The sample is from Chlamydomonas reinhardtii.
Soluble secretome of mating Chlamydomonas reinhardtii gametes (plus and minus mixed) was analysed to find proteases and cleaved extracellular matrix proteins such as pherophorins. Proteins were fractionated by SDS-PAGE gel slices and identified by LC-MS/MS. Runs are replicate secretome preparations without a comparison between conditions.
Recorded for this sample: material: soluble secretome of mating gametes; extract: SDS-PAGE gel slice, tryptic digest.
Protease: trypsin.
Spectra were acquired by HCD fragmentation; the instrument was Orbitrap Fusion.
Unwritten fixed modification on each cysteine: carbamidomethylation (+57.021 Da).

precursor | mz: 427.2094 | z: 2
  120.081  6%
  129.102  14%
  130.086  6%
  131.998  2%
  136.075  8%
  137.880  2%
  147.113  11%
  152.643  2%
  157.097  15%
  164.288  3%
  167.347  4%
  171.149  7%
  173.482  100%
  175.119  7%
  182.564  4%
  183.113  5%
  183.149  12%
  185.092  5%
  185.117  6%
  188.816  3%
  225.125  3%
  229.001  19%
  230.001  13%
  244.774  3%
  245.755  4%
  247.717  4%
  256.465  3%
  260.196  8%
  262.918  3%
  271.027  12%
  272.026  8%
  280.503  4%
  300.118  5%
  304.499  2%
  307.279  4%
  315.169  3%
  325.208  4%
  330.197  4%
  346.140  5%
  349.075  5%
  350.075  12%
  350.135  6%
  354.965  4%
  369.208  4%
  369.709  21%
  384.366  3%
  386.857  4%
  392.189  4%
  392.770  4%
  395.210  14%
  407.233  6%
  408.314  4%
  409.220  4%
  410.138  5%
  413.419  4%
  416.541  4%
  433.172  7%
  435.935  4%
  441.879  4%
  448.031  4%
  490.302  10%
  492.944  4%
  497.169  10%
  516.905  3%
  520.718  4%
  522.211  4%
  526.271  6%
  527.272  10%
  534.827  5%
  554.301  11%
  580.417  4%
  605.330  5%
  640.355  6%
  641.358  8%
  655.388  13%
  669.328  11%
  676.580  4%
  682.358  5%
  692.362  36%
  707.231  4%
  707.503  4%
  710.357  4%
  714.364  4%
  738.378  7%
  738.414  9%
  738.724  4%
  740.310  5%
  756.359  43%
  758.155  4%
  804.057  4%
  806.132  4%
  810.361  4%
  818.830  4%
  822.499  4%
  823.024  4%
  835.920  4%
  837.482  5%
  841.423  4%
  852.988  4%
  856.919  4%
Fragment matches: [(120.081, "F immonium"), (129.102, "y(1)-H2O"), (130.086, "y(1)-NH3"), (147.113, "y(1)"), (157.097, "a(2)"), (185.092, "b(2)"), (260.196, "y(2)"), (300.118, "b(3)"), (395.210, "prec-CH4SO(2+)"), (407.233, "y(3)"), (490.302, "y(4)-CH4SO"), (554.301, "y(4)"), (605.330, "y(5)-CH4SO"), (669.328, "y(5)"), (692.362, "y(6)-CH4SO"), (756.359, "y(6)")]
Best match: PSDFM[Oxidation]LK
Posterior probability: 99%
Monoisotopic mass: 852.4051 Da; Intensity explained: 27%; Bond coverage: 6 of 6; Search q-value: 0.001; Observed mass: 852.404 Da; Residues whose order the peaks leave open: none